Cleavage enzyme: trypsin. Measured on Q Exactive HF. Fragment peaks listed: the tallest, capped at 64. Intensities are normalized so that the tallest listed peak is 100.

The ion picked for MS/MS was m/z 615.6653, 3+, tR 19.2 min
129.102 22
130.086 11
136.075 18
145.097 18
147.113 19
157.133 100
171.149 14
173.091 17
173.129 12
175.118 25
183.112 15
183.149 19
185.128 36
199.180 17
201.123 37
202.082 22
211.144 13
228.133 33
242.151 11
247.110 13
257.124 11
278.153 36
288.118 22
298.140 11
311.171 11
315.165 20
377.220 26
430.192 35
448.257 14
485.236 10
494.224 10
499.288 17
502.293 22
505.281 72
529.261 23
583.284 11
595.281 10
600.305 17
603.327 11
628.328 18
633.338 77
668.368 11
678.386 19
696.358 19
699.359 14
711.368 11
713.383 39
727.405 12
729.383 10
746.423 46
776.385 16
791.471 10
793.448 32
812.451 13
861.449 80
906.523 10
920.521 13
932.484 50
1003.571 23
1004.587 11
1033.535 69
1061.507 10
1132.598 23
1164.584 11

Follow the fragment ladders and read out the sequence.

In neutral form, the 3+ precursor at m/z 615.6653 has a mass of 1843.974 Da.

With water plus a proton (19.018) as the starting point, the y ladder from the C-terminus reads:
y1 147.113: +128.095 = K
y2 278.153: +131.040 = M
y3 377.220: +99.067 = V
y4 448.257: +71.037 = A
y5 505.281: +57.024 = G
y6 633.338: +128.057 = Q
y7 746.423: +113.085 = L/I
y8 861.449: +115.026 = D
y9 932.484: +71.035 = A
y10 1033.535: +101.051 = T
y11 1132.598: +99.063 = V
MH+ - last y ion: 712.38 = a gap (residues unknown)

b ions, from the N-terminus, starting at a proton (1.007):
b2 185.128: +184.121 = possibly A + L/I (order not shown)
b(n) 499.288: +314.160 = possibly K + W (order not shown)
b(n) 713.383: +214.095 = possibly D + V (order not shown)
b(n) 812.451: +99.068 = V

So far the sequence reads [gap 184.121][gap 314.160][gap 214.095]VTADLQGAVMK, with masses in place of the unread parts. I and L are not distinguished.

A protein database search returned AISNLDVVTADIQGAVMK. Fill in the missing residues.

- AI: calculated 184.121, observed 184.121
- SNL: calculated 314.159, observed 314.160
- DV: calculated 214.095, observed 214.095
Total: 1843.971 Da calculated, 1843.974 Da from the precursor.

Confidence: 0.98
Annotation: y1 = 147.113 | y2 = 278.153 | y3 = 377.220 | y4 = 448.257 | y5 = 505.281 | y6 = 633.338 | y7 = 746.423 | y8 = 861.449 | y9 = 932.484 | y10 = 1033.535 | y11 = 1132.598 | b2 = 185.128 | b5 = 499.288 | b7 = 713.383 | b8 = 812.451 | y1-H2O = 129.102 | y1-NH3 = 130.086 | b7-NH3 = 696.358 | a2 = 157.133 | int. TA-CO = 145.097 | int. TA = 173.091 | int. IS-CO = 173.129 | int. IS-H2O = 183.112 | int. IS = 201.123 | int. SN = 202.082 | int. NL = 228.133 | int. IQ = 242.151 | int. QGA = 257.124 | int. TAD = 288.118 | int. ISN = 315.165 | int. SNLD = 430.192